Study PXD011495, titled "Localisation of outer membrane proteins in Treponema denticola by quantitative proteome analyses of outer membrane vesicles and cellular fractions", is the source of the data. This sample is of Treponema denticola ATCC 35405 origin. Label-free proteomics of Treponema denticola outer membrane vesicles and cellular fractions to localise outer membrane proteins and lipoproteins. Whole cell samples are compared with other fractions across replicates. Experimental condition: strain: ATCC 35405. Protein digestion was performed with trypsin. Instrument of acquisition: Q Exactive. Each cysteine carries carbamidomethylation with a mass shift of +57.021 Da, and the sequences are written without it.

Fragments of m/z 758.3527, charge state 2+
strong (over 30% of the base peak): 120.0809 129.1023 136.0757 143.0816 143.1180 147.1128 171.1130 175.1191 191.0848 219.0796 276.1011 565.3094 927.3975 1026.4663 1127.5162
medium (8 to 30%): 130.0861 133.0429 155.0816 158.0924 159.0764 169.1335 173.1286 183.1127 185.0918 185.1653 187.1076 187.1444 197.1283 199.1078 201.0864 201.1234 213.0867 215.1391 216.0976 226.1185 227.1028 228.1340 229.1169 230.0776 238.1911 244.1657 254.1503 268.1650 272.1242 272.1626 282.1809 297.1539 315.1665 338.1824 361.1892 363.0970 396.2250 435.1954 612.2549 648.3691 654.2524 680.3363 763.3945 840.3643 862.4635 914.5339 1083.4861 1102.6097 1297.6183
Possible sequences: {"SMGITVSCDLNYR": 0.99}
Modifications: only the fixed ones | Source protein: 2-dehydro-3-deoxy-phosphogluconate aldolase (TDE_0157, Q73RD2) | Position in protein: 407-419 | Measured neutral mass: 1514.691 Da
Annotation: 175.1191 is y1; 338.1824 is y2; 565.3094 is y4; 680.3363 is y5; 840.3643 is y6; 927.3975 is y7; 1026.4663 is y8; 1127.5162 is y9; 1297.6183 is y11; 219.0796 is b2; 276.1011 is b3; 158.0924 is y1-NH3; 435.1954 is y3-NH3; 191.0848 is a2; 143.1180 is GI-CO internal; 171.1130 is GI internal; 173.1286 is TV-CO internal; 183.1127 is TV-H2O internal; 187.1076 is VS internal; 187.1444 is IT-CO internal; 197.1283 is IT-H2O internal; 201.1234 is TV internal; 215.1391 is IT internal; 228.1340 is LN internal; 229.1169 is DL internal; 254.1503 is GIT-H2O internal; 272.1626 is GIT internal; 363.0970 is SCD internal; 133.0429 is C(cam) immonium; 136.0757 is Y immonium